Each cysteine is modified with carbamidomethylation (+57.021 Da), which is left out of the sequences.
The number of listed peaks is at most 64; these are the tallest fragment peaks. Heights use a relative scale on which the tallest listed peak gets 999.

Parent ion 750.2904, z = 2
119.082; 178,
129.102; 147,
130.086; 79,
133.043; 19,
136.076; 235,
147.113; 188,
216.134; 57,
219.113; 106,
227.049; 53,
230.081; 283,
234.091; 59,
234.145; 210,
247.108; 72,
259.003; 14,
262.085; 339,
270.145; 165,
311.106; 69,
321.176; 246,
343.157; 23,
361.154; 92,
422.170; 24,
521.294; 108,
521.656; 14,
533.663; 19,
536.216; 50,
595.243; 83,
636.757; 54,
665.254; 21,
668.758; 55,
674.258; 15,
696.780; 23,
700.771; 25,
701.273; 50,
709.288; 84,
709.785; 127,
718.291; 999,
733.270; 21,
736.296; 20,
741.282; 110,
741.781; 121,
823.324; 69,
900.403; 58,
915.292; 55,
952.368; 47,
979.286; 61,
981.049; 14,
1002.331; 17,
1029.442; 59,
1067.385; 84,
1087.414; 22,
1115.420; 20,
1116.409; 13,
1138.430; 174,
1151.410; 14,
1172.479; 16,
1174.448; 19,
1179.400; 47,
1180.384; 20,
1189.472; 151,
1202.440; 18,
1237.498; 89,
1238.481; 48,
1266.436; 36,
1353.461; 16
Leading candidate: YM(ox)CENQDSISSK and a sodium ion in place of a proton (+21.982 Da), position not fixed by the fragments
ID confidence: 0.90
Precursor neutral mass: 1498.566 Da
Interpreted peaks: y1-H2O (129.10); y1-NH3 (130.09); immonium C(cam) (133.04); immonium Y (136.08); y1 (147.11); y2-H2O (216.13); y2 (234.15); b2-CH4SO (247.11); b2 (311.11); y3 (321.18); y5 (521.29); y10++ (595.24); y11-CH4SO++ (636.76); y11++ (668.76); parent-CH4SO++ (718.29); parent-H2O++ (741.28); parent-NH3++ (741.78); y8 (900.40); b7-CH4SO (915.29); b7 (979.29); y9 (1029.44); a9 (1151.41); b9 (1179.40); y10 (1189.47); b10-CH4SO (1202.44); b10 (1266.44); b11 (1353.46)

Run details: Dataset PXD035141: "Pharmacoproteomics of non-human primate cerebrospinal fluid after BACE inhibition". Sample species: Macaca mulatta. The sample: material: cerebrospinal fluid. Enzyme: trypsin. Instrument: Q Exactive (fragmentation by HCD).